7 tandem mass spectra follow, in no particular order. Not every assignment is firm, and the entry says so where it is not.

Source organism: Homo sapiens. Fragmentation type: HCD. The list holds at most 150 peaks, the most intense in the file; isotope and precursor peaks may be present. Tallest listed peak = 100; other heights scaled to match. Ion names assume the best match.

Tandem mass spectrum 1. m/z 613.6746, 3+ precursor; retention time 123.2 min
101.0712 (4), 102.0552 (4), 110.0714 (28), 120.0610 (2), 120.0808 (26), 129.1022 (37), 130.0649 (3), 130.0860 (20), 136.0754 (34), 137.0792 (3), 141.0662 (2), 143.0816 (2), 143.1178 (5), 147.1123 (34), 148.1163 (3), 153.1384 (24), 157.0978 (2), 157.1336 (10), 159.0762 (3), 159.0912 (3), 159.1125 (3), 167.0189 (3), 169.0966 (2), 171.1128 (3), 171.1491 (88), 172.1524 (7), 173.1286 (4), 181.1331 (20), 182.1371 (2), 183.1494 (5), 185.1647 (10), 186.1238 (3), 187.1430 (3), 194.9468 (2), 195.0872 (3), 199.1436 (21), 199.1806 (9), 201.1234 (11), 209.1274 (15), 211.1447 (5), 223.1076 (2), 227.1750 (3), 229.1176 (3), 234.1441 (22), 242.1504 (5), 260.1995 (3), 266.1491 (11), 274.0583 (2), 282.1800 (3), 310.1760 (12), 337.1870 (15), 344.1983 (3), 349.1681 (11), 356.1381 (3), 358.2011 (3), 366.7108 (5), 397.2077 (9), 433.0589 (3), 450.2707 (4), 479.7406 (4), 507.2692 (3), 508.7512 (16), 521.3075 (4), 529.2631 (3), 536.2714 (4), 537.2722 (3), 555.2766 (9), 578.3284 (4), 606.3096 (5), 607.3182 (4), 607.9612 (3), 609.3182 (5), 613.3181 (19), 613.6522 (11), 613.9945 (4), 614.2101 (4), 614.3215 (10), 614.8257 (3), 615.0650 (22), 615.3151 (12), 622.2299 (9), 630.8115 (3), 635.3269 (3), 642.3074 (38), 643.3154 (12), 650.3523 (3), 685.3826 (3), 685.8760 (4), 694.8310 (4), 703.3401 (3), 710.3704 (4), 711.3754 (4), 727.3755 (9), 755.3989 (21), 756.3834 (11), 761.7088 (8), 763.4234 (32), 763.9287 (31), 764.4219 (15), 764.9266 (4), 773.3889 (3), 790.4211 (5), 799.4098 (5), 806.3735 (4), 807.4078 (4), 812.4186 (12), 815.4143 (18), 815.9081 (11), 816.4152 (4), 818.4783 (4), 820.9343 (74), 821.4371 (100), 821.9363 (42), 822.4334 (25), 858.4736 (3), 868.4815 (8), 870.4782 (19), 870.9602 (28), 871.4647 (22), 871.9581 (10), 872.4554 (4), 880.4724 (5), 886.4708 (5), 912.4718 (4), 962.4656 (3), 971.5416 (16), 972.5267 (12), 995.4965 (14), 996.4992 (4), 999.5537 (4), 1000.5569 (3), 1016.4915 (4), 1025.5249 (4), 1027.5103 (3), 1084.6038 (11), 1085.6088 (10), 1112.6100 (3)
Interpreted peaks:
ion	m/z
y1	147.11
y2	310.18
y3	397.21
y5	555.28
y6	642.31
y7	755.40
y8	868.48
y10	1112.61
y12++	685.38
y14++	763.42
y15++	820.93
y16++	870.48
b2	199.14
b9	971.54
b10	1084.60
y1-H2O	129.10
y1-NH3	130.09
y15-NH3++	812.42
b2-H2O	181.13
b7-NH3	710.37
a2	171.15
int. GT-H2O	141.07
int. GV	157.10
int. GT	159.08
int. LS-CO	173.13
int. LL-CO	199.18
int. LS	201.12
int. LL	227.18
immonium F	120.08
immonium Y	136.08
immonium Y 13C	137.08
y1 13C	148.12
a2 13C	172.15
b2-H2O 13C	182.14
y6 13C	643.32
b7-NH3 13C	711.38
y14++ 13C	763.93
y15++ 13C	821.44
y15++ 13C2	821.94
y15++ 13C3	822.43
b10 13C	1085.61
Suggested sequence: VVDGVRTPFLLSGTSYK
Conf.: 99%
Modifications: none
Formula: C84H135N21O25
Calculated mass: 1837.9938 Da
Mass error: +4.4 ppm

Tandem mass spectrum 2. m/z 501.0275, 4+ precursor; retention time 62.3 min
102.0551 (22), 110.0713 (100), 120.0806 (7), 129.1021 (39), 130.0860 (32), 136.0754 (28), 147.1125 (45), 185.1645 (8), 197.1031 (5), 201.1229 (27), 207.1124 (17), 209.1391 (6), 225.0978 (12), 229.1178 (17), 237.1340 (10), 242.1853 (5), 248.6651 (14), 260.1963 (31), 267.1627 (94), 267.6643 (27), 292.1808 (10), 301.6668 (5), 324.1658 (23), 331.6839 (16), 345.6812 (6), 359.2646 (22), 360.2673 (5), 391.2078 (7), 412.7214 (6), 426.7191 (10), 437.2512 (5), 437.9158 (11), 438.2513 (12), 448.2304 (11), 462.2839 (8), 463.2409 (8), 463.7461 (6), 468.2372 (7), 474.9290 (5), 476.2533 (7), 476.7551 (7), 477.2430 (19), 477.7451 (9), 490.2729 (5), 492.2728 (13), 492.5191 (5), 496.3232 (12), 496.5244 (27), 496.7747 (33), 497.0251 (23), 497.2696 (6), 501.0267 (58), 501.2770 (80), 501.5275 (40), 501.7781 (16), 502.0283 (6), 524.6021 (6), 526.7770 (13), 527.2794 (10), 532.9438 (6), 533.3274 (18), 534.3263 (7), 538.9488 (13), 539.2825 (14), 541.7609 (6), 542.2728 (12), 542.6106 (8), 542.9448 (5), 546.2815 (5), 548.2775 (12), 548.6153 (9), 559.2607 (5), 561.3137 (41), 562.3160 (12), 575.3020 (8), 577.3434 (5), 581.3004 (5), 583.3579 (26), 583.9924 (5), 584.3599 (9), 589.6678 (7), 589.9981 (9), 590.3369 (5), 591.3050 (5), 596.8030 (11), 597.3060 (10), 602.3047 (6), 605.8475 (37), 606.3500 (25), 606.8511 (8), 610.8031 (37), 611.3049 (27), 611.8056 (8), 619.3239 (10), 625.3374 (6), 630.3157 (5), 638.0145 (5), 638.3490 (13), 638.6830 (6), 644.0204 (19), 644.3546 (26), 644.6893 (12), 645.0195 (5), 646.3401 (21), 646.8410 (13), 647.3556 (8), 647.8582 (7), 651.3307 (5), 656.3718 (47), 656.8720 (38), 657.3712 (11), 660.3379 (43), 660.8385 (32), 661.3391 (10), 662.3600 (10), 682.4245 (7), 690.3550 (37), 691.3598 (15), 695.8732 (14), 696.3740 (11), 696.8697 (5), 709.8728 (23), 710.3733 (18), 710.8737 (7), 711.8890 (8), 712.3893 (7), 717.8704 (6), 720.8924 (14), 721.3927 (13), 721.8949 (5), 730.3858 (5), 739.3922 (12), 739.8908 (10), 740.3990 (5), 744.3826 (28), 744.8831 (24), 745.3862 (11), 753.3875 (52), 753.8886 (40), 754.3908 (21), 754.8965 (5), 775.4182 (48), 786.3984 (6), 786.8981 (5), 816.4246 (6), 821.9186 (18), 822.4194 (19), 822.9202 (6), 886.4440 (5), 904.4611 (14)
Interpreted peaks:
ion	m/z
y1	147.11
y2	260.20
y3	359.26
y4	496.32
y4++	248.67
y5	583.36
y5++	292.18
y6	682.42
y11++	605.85
y12++	656.37
y12+++	437.92
y13++	720.89
y16+++	589.67
y17+++	644.02
b3	391.21
b4	448.23
b5	561.31
b6	690.36
b6++	345.68
b10++	546.28
b11++	610.80
b12++	660.34
b13++	709.87
b14++	753.39
b15++	821.92
b15+++	548.28
b16+++	581.30
y1-H2O	129.10
y1-NH3	130.09
y2-H2O	242.19
y13-H2O++	711.89
b12-H2O++	651.33
b14-H2O++	744.38
a2	207.11
a6	662.36
p-H2O++++	496.52
p-NH3++++	496.77
p++++	501.03
int. SH-CO	197.10
int. EV-CO	201.12
int. HV-CO	209.14
int. SH	225.10
int. EV	229.12
int. HV	237.13
int. VSH	324.17
int. SHVI	437.25
int. YRGL	490.27
immonium E	102.06
immonium H	110.07
immonium Y	136.08
y3 13C	360.27
y12+++ 13C	438.25
p-NH3++++ 13C	497.03
p++++ 13C	501.28
p++++ 13C2	501.53
p++++ 13C3	501.78
b15+++ 13C	548.62
b5 13C	562.32
y5 13C	584.36
y16+++ 13C	590.00
y16+++ 13C2	590.34
y11++ 13C	606.35
y11++ 13C2	606.85
b11++ 13C	611.30
b11++ 13C2	611.81
y17+++ 13C	644.35
y17+++ 13C2	644.69
y17+++ 13C3	645.02
y12++ 13C	656.87
y12++ 13C2	657.37
b12++ 13C	660.84
b12++ 13C2	661.34
b6 13C	691.36
b13++ 13C	710.37
b13++ 13C2	710.87
y13-H2O++ 13C	712.39
y13++ 13C	721.39
y13++ 13C2	721.89
b14-H2O++ 13C	744.88
b14-H2O++ 13C2	745.39
b14++ 13C	753.89
b14++ 13C2	754.39
b14++ 13C3	754.90
b15++ 13C	822.42
b15++ 13C2	822.92
Suggested sequence: AYRGLETGSREVVSHVIK
Conf.: 99%
Modifications: none
Formula: C87H145N27O27
Calculated mass: 2000.0803 Da
Mass error: +0.3 ppm

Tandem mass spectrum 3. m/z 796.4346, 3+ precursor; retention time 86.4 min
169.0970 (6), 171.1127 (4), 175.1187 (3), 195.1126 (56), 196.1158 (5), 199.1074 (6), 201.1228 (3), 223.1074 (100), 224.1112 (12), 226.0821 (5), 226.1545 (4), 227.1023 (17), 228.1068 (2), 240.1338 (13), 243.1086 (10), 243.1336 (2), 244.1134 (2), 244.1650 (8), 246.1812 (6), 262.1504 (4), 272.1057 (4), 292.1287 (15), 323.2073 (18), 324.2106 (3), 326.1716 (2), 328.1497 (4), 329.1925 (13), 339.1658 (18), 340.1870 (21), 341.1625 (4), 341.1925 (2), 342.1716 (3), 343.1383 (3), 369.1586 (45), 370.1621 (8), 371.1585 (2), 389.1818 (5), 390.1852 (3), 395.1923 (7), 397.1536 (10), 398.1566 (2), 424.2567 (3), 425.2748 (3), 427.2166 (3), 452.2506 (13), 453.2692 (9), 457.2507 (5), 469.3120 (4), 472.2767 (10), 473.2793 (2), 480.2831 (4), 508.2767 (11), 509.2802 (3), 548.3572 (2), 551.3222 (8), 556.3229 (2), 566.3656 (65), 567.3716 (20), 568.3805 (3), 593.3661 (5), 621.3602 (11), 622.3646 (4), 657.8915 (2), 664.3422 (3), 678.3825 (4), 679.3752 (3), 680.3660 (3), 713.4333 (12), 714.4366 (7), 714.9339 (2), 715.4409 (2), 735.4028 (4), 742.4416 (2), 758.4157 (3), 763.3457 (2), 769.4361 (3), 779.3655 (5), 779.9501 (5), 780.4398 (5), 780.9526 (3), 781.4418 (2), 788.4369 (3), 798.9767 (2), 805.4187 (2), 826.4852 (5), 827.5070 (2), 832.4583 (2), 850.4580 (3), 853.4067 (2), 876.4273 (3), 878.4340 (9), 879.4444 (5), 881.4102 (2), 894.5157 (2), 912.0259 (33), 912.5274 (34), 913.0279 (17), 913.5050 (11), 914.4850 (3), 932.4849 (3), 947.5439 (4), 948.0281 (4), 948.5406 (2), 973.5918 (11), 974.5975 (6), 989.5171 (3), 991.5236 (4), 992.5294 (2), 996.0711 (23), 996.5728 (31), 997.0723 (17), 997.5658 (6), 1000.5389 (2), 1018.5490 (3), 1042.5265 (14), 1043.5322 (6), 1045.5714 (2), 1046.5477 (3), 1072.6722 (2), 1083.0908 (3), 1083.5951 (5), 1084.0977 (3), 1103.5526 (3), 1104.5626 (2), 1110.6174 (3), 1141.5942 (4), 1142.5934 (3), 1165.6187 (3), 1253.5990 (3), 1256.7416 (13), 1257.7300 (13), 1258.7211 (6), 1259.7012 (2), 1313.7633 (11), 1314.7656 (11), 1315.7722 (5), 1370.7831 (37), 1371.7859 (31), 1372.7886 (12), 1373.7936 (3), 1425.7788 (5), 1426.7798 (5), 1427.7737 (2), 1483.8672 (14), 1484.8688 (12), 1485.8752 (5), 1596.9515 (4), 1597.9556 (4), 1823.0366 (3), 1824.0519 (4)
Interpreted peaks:
ion	m/z
y2	244.17
y4	469.31
y5	566.37
y6	713.43
y8	973.59
y11	1256.74
y12	1313.76
y13	1370.78
y14	1483.87
y14++	742.44
y15	1596.95
y15++	798.98
y17	1823.04
y17++	912.03
y18++	947.54
y19++	996.07
b3	397.15
y2-H2O	226.15
a3	369.16
int. PPK	323.21
int. PEL	340.19
int. PAPE	395.19
int. PELL	453.27
int. PAPEL	508.28
int. PAPELL	621.36
int. PPK 13C	324.21
int. PEL 13C	341.19
a3 13C	370.16
b3 13C	398.16
int. PAPEL 13C	509.28
y5 13C	567.37
int. PAPELL 13C	622.36
y6 13C	714.44
y6 13C2	715.44
y17++ 13C	912.53
y17++ 13C2	913.03
y8 13C	974.60
y19++ 13C	996.57
y19++ 13C2	997.07
y19++ 13C3	997.57
y12 13C	1314.77
y12 13C2	1315.77
y13 13C	1371.79
y13 13C2	1372.79
y13 13C3	1373.79
y14 13C	1484.87
y14 13C2	1485.88
y15 13C	1597.96
y17 13C	1824.05
Suggested sequence: [Acetyl]-PPC[Carbamidomethyl]PAPELLGGPSVFLFPPKPK
Conf.: 99%
Modifications: acetylation on the N-terminus and carbamidomethylation on C3
Formula: C115H175N25O28S
Calculated mass: 2386.2759 Da
Mass error: +2.5 ppm

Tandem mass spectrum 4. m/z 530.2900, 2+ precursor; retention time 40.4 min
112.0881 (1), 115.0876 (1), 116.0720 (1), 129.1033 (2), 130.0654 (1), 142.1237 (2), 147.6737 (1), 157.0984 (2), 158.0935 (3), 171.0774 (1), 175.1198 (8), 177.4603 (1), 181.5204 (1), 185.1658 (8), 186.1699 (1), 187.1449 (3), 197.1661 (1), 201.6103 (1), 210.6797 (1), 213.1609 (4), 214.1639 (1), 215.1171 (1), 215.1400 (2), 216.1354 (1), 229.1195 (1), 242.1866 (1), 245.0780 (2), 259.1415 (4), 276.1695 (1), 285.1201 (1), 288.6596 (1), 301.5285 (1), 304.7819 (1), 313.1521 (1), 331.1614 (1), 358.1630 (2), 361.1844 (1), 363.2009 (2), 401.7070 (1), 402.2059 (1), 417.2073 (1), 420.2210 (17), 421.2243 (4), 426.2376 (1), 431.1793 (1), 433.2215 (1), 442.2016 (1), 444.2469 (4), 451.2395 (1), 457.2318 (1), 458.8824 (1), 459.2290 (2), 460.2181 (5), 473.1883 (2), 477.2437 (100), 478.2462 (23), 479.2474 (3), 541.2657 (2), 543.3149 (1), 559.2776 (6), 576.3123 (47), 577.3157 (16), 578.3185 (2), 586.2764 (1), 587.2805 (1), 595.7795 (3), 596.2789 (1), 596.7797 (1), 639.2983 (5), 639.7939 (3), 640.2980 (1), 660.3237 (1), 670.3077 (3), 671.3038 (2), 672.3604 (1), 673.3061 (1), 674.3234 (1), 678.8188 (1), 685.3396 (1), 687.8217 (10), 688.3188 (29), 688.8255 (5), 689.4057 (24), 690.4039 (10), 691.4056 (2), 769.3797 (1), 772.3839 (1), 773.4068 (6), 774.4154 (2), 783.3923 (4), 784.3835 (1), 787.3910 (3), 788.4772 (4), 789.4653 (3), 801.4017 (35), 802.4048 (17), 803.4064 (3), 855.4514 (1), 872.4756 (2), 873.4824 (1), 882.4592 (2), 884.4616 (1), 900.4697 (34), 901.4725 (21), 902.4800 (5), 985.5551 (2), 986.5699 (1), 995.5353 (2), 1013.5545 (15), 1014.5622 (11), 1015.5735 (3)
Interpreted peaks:
ion	m/z
y1	175.12
y2	276.17
y3	363.20
y4	420.22
y5	477.24
y6	576.31
y6++	288.66
y1-NH3	158.09
y2-NH3	259.14
y5-H2O	459.23
y5-NH3	460.22
int. VG-CO	129.10
int. VG	157.10
int. IV-CO	185.17
int. IV	213.16
immonium R-NH3	112.09
int. IV-CO 13C	186.17
int. IV 13C	214.16
y4 13C	421.22
y5 13C	478.25
y5 13C2	479.25
y6 13C	577.32
y6 13C2	578.32
Suggested sequence: [Carbamyl]-DIVLVGGSTR
Conf.: 45%
Next best: [Carbamyl]-DLVLVGGSTR, 45%
These differ only by I and L, which have the same mass.

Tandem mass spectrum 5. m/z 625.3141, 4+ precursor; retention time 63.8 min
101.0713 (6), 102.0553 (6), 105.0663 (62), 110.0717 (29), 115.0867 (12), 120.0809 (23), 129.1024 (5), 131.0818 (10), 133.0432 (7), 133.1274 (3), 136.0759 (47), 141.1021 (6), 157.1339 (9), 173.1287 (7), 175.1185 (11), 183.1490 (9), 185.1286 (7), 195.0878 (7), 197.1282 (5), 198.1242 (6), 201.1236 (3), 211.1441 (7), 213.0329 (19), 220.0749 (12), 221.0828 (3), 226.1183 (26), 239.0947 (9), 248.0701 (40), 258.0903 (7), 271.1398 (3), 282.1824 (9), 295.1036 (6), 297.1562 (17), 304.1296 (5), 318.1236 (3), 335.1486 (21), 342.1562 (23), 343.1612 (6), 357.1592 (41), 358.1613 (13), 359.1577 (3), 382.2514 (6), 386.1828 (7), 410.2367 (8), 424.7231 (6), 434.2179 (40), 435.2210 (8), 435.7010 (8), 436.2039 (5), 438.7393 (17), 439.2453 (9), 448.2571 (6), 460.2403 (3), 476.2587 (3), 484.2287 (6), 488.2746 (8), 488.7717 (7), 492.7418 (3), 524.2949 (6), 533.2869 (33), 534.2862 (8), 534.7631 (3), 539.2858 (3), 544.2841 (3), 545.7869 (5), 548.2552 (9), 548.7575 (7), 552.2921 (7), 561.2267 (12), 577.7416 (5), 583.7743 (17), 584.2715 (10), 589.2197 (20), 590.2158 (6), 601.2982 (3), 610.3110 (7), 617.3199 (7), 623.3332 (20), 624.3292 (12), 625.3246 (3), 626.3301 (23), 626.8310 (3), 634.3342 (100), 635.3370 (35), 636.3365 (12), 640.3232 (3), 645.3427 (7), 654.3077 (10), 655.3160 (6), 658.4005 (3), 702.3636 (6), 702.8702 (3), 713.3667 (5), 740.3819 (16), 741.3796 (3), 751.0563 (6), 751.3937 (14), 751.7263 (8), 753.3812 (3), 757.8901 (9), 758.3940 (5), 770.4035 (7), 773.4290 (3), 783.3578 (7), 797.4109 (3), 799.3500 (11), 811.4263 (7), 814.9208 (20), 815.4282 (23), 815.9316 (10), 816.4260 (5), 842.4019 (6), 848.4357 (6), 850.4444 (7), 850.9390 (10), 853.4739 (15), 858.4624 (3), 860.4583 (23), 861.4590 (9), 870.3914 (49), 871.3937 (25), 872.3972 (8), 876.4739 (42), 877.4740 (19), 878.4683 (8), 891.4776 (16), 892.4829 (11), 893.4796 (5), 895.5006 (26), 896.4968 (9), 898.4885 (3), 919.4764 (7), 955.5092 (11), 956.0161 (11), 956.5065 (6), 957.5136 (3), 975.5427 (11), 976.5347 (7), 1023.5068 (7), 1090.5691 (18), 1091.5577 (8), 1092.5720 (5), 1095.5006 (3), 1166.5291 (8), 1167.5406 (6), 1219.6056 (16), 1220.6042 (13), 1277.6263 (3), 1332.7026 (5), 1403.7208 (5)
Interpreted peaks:
ion	m/z
y4	548.26
y7	876.47
y7++	438.74
y8	975.54
y8++	488.27
y9	1090.57
y9++	545.79
y10	1219.61
y10++	610.31
y11	1332.70
y12	1403.72
y12++	702.36
y14++	814.92
y15++	850.44
y17++	955.51
y20+++	751.06
b2	248.07
b5	589.22
b7	799.35
b8	870.39
b8++	435.70
b9++	484.23
b10	1095.50
b11	1166.53
b11++	583.77
b12++	640.32
y7-H2O	858.46
y10-H2O++	601.30
y13-NH3++	757.89
a2	220.07
a5	561.23
a8	842.40
int. PLA	282.18
int. APQ	297.16
int. FGH	342.16
int. LED	358.16
int. LAPQ	410.24
int. PQALE	539.29
int. PQALED	654.31
immonium Q	101.07
immonium E	102.06
immonium H	110.07
immonium F	120.08
immonium C(cam)	133.04
int. FGH 13C	343.16
b8++ 13C	436.20
y7++ 13C	439.25
y8++ 13C	488.77
b11++ 13C	584.27
int. PQALED 13C	655.32
y12++ 13C	702.87
y20+++ 13C	751.39
y20+++ 13C2	751.73
y13-NH3++ 13C	758.39
y14++ 13C	815.43
y14++ 13C2	815.93
y14++ 13C3	816.43
y15++ 13C	850.94
b8 13C	871.39
b8 13C2	872.40
y7 13C	877.47
y17++ 13C	956.02
b11 13C	1167.54
y10 13C	1220.60
Suggested sequence: SC[Carbamidomethyl]FGHPLAPQALEDVKTVVC[Carbamidomethyl]RN
Conf.: 99%
Modifications: carbamidomethylation on C2 and carbamidomethylation on C20
Formula: C107H172N32O33S2
Calculated mass: 2497.2206 Da
Mass error: +2.7 ppm

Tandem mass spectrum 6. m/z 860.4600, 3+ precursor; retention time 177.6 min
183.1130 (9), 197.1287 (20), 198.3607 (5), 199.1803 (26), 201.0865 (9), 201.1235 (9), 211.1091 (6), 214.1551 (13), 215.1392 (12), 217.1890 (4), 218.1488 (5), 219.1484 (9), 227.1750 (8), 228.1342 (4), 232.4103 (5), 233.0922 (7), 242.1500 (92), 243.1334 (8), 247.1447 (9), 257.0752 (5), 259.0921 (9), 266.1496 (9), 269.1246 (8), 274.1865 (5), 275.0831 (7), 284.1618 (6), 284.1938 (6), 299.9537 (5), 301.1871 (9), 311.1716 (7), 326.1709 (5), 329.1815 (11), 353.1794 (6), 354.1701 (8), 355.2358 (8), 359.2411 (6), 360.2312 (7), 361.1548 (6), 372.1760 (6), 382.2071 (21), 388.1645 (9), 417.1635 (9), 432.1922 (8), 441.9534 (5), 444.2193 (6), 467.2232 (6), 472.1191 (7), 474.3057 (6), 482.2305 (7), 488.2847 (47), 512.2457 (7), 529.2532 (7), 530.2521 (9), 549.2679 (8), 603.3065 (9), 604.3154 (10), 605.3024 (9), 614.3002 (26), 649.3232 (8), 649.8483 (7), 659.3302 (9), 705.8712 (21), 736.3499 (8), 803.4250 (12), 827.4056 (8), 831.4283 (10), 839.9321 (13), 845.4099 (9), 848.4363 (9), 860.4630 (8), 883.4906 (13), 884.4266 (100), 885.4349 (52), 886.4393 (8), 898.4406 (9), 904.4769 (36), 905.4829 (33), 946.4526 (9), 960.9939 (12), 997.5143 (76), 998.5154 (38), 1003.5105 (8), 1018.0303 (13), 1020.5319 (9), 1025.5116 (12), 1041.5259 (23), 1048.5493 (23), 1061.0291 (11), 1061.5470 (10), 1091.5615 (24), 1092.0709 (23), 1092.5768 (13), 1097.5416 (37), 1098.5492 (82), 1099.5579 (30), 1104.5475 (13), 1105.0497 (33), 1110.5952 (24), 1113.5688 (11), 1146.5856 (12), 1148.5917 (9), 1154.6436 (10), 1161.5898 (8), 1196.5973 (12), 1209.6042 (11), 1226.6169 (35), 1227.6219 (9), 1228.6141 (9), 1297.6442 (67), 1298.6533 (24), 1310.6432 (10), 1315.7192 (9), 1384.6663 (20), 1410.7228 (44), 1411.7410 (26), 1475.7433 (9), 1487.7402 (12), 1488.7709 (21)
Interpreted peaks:
ion	m/z
y3	359.24
y4	488.28
y5	603.31
y7	803.43
y8	904.48
y9	1041.53
y10	1098.55
y11	1226.62
y12	1297.64
y12++	649.32
y13	1410.72
y13++	705.87
b3	242.15
b4	355.24
y8-NH3++	444.22
y11-NH3	1209.60
y11-NH3++	605.30
a3	214.16
int. EEL	372.18
int. SAEE	417.16
y5 13C	604.32
y8 13C	905.48
y10 13C	1099.56
y11 13C	1227.62
y12 13C	1298.65
Suggested sequence: AGILSAEELQRLAQGHTTVDELAR at M+1
Conf.: 85%
Modifications: none
Formula: C109H184N34O38
Calculated mass: 2577.3511 Da

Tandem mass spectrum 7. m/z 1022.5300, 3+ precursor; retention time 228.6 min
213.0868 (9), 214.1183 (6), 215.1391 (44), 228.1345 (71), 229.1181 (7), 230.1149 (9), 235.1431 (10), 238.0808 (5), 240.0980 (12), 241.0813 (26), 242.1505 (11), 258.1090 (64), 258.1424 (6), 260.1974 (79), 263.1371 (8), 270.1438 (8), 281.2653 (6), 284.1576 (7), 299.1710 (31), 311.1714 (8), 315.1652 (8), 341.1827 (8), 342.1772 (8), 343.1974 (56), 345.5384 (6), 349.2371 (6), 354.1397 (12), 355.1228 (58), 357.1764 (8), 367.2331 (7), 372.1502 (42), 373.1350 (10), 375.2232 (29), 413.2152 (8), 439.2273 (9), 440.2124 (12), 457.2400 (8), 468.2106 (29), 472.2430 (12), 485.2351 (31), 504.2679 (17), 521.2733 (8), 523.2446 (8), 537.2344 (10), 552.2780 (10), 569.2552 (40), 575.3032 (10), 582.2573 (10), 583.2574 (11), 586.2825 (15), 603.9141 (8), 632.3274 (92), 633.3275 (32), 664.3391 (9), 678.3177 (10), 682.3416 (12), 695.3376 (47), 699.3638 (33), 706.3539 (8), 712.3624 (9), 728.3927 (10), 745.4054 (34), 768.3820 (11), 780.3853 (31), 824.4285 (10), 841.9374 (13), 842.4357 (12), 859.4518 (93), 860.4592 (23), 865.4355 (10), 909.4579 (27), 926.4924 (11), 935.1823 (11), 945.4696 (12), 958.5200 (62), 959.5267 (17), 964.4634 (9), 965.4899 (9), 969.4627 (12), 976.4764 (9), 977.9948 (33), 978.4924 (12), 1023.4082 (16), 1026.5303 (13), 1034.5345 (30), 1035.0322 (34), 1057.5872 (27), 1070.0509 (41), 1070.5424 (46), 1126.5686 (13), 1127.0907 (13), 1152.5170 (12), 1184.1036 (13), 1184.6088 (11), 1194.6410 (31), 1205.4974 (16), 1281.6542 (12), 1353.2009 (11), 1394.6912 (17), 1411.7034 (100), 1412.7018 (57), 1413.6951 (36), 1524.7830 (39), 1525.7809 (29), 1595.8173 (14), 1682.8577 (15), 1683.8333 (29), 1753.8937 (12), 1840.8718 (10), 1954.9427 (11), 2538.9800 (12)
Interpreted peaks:
ion	m/z
y2	260.20
y3	375.22
y4	504.27
y5	575.30
y6	632.33
y7	745.41
y8	859.45
y9	958.52
y10	1057.59
y11	1194.64
y13	1411.70
y13++	706.35
y14	1524.78
y15	1595.82
y16	1682.86
y16++	841.94
y17	1753.89
y19	1954.94
y19++	977.99
y20++	1034.53
y21++	1070.05
b2	215.14
b3	343.20
b4	472.24
b5	586.28
b6	699.36
b8	926.49
y7-NH3	728.39
y13-NH3	1394.69
y19-NH3++	969.46
y26-NH3++	1353.20
b5-NH3	569.26
b6-NH3	682.34
b8-NH3	909.46
int. VN	214.12
int. NL	228.13
int. DL	229.12
int. ASA	230.11
int. QE-H2O	240.10
int. IQ	242.15
int. QE	258.11
int. NLA	299.17
int. LNS	315.17
int. NLN	342.18
int. QEN-H2O	354.14
int. ENL	357.18
int. QEN	372.15
int. GAED	373.14
int. IQEN	485.24
y6 13C	633.33
y16++ 13C	842.44
y8 13C	860.46
y9 13C	959.53
y19++ 13C	978.49
y20++ 13C	1035.03
y13 13C	1412.70
y13 13C2	1413.70
y14 13C	1525.78
Suggested sequence: TIQENLNLALNSASAIGC[Carbamidomethyl]HVVNIGAEDLK at M+1
Conf.: 75%
Next best: TIQENLN[Deamidated]LALNSASAIGC[Carbamidomethyl]HVVNIGAEDLK, 10%
Deamidation and a 13C precursor both add about 1 Da.